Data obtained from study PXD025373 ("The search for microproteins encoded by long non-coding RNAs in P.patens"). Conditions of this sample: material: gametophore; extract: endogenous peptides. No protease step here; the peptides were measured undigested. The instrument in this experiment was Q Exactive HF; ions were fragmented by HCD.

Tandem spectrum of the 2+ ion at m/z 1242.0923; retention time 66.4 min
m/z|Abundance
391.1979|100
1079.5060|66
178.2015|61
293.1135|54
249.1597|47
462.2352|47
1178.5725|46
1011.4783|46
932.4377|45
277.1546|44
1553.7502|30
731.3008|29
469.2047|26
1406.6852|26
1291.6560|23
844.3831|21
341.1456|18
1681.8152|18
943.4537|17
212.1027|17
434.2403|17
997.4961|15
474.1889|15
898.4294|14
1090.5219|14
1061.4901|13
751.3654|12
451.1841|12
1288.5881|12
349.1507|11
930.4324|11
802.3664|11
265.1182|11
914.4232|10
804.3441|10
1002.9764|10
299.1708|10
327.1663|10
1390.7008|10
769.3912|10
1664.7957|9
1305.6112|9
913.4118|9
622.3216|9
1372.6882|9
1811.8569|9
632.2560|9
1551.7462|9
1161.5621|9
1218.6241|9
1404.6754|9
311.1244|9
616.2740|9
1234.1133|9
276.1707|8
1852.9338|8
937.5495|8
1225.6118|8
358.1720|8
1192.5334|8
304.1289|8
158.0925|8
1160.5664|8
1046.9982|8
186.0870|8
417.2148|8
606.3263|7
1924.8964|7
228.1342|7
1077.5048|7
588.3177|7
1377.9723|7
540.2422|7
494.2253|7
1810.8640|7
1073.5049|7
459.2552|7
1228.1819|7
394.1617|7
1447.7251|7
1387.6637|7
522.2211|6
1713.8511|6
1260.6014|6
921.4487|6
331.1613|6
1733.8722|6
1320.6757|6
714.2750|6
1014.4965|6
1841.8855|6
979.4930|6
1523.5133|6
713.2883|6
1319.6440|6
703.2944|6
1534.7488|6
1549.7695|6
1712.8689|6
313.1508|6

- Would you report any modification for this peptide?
  None.

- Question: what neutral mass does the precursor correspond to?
  M = (m/z − 1.00728) × 2 = 2482.170 Da.

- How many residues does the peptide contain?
  Residues: 21.

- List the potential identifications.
  YLNAPNEQFDIVFKTAGTYEY
P(correct): 99%

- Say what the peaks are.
  391.20 is b3 | 1079.51 is y9 | 293.11 is y2-H2O | 249.16 is a2 | 462.24 is b4 | 1178.57 is y10 | 1011.48 is y17^2 | 932.44 is y8 | 277.15 is b2 | 1553.75 is y13 | 731.30 is int PNEQFD | 469.20 is int PNEQ | 1406.69 is y12 | 1291.66 is y11 | 341.15 is int PNE | 1681.82 is y14 | 212.10 is int PN | 434.24 is a4 | 474.19 is y3 | 1061.49 is y9-H2O | 451.18 is int GTYE | 1288.59 is b11-NH3 | 930.43 is b8 | 802.37 is b7 | 265.12 is int TY | 914.42 is y8-H2O | 804.34 is y7 | 299.17 is int LNA | 1664.80 is y14-NH3 | 1305.61 is b11 | 913.41 is b8-NH3 | 1811.86 is y15 isotope | 632.26 is y5 | 1551.75 is b13 | 1404.68 is b12 | 311.12 is y2 | 616.27 is int PNEQF | 276.17 is int FK | 1192.53 is b10 | 158.09 is int NA-CO | 1160.57 is y20^2 | 1047.00 is y18^2 | 186.09 is int NA | 1924.90 is y16 | 228.13 is int LN | 1077.50 is b9 | 1810.86 is y15 | 394.16 is int TYE | 1387.66 is b12-NH3 | 331.16 is int TAGT | 703.29 is y6

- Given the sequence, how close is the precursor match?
  The deviation from the calculated m/z of 1242.0919 is +0.3 ppm.